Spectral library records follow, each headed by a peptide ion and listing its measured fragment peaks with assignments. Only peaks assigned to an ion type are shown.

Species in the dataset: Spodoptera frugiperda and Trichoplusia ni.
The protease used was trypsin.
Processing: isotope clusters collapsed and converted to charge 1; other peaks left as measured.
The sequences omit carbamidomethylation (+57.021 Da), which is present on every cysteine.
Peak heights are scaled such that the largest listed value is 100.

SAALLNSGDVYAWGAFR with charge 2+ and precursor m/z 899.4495
120.081 [22.6] <immonium F>
131.082 [10.3] <a2>
136.076 [18.6] <immonium Y>
157.134 [8.4] <internal AL-CO>
158.093 [4.2] <y1-NH3>
159.077 [37.4] <b2>
175.119 [23.2] <y1>
185.129 [8.5] <internal AL>
199.181 [7.8] <internal LL-CO>
202.083 [5.7] <internal NS>
212.102 [5.8] <b3-H2O>
227.176 [5.6] <internal LL>
228.134 [6.4] <internal LN>
230.114 [100.0] <b3>
256.164 [4.6] <internal AAL>
263.139 [45.9] <internal VY>
305.161 [4.1] <y2-NH3>
315.202 [23.3] <a4>
322.187 [5.2] <y2>
325.187 [9.0] <b4-H2O>
343.198 [38.2] <b4>
450.247 [21.6] <y4>
456.282 [4.1] <b5>
636.327 [19.8] <y5>
707.365 [19.0] <y6>
870.427 [30.4] <y7>
969.494 [39.6] <y8>
1084.524 [10.8] <y9>
1141.542 [31.4] <y10>
1228.574 [46.5] <y11>
1325.586 [20.3] <y12-NH3>
1342.617 [72.8] <y12>
1438.681 [7.8] <y13-NH3>
1455.703 [35.6] <y13>
Confidence: confident, 99%

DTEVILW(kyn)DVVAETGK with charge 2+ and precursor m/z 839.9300
129.102 [100.0] <y1-H2O>
130.086 [52.8] <y1-NH3>
147.113 [92.4] <y1>
186.124 [34.5] <y2-H2O>
187.108 [17.7] <y2-NH3>
199.072 [69.7] <b2-H2O>
204.134 [22.7] <y2>
217.082 [36.9] <b2>
300.156 [89.0] <internal VAE>
305.184 [22.5] <y3>
328.114 [91.6] <b3-H2O>
346.125 [79.1] <b3>
419.193 [22.3] <internal LW(kyn)D>
434.226 [22.8] <y4>
445.194 [58.6] <b4>
505.266 [39.4] <y5>
604.330 [23.1] <y6>
818.424 [13.5] <y8>
1008.498 [25.1] <y9>
1121.598 [51.0] <y10>
Confidence: fairly confident, 90%

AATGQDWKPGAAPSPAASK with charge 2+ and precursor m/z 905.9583
115.087 [5.1] <a2>
129.102 [29.3] <y1-H2O>
130.086 [8.1] <y1-NH3>
143.082 [8.3] <b2>
147.113 [16.3] <y1>
159.092 [5.5] <immonium W>
169.097 [7.0] <internal AP>
216.134 [5.0] <a3>
226.119 [5.0] <b3-H2O>
234.145 [19.2] <y2>
240.134 [9.3] <internal AAP>
244.093 [5.3] <internal QD>
244.129 [7.4] <b3>
283.139 [7.5] <b4-H2O>
287.135 [9.2] <internal TGQ>
297.154 [17.6] <internal PGAA>
301.114 [15.1] <internal GQD>
301.151 [8.3] <b4>
305.182 [14.2] <y3>
315.182 [7.0] <internal WK>
327.166 [6.7] <internal AAPS>
353.181 [5.6] <internal APSP>
402.161 [19.8] <internal TGQD>
424.219 [6.3] <internal PSPAA>
429.210 [5.8] <b5>
473.272 [40.3] <y5>
481.242 [5.4] <internal PGAAPS>
526.223 [11.1] <b6-H2O>
544.238 [23.4] <b6>
657.356 [37.6] <y7>
702.323 [4.6] <a7>
712.302 [5.3] <b7-H2O>
728.395 [14.0] <y8>
730.311 [7.1] <b7>
856.455 [5.6] <y10>
935.492 [9.0] <y11-H2O>
953.504 [100.0] <y11>
1081.601 [16.0] <y12>
1154.554 [7.3] <b12>
1267.679 [10.3] <y13>
1382.710 [4.6] <y14>
Confidence: confident, 99%

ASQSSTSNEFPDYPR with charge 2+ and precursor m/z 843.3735
131.081 [8.2] <a2>
136.076 [14.8] <immonium Y>
141.066 [9.0] <b2-H2O>
158.092 [8.2] <y1-NH3>
159.076 [13.0] <b2>
175.119 [46.7] <y1>
198.087 [15.5] <internal SQ-H2O>
216.098 [22.3] <internal SQ>
226.082 [5.6] <internal NE-H2O>
244.092 [5.7] <internal NE>
255.145 [12.3] <y2-NH3>
269.124 [12.2] <b3-H2O>
272.171 [48.7] <y2>
285.119 [8.4] <internal SQS-H2O>
287.134 [6.9] <b3>
303.129 [7.3] <internal SQS>
356.156 [6.2] <b4-H2O>
374.167 [9.5] <b4>
435.235 [95.3] <y3>
550.264 [7.0] <y4>
630.288 [6.6] <y5-NH3>
647.314 [100.0] <y5>
794.382 [52.0] <y6>
905.414 [5.6] <y7-H2O>
923.423 [15.4] <y7>
1037.465 [25.8] <y8>
1124.501 [43.9] <y9>
1225.547 [34.8] <y10>
1312.580 [34.8] <y11>
1381.596 [7.4] <y12-H2O>
1399.611 [35.1] <y12>
Confidence: confident, 99%

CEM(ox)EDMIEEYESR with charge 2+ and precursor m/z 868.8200
133.043 [28.6] <a1>
136.076 [12.0] <immonium Y>
158.092 [6.3] <y1-NH3>
175.119 [32.9] <y1>
245.125 [7.1] <y2-NH3>
259.073 [16.4] <internal EM(ox)-H2O>
262.086 [47.5] <a2>
262.151 [64.6] <y2>
272.070 [9.2] <b2-H2O>
277.085 [24.4] <internal EM(ox)>
290.080 [61.0] <b2>
373.118 [22.2] <b3-CH4SO>
391.194 [22.7] <y3>
392.112 [20.7] <internal M(ox)ED>
437.117 [26.1] <b3>
523.149 [5.7] <internal M(ox)EDM>
554.257 [47.1] <y4>
566.158 [7.7] <b4>
617.183 [6.4] <b5-CH4SO>
663.176 [6.6] <b5-H2O>
665.290 [9.1] <y5-H2O>
681.185 [17.0] <b5>
683.299 [45.5] <y5>
794.332 [16.5] <y6-H2O>
812.342 [100.0] <y6>
925.426 [70.2] <y7>
1056.467 [70.1] <y8>
1171.495 [67.6] <y9>
1282.526 [11.4] <y10-H2O>
1300.534 [50.1] <y10>
1383.574 [48.0] <y11-CH4SO>
1447.575 [9.6] <y11>
Confidence: fairly confident, 90%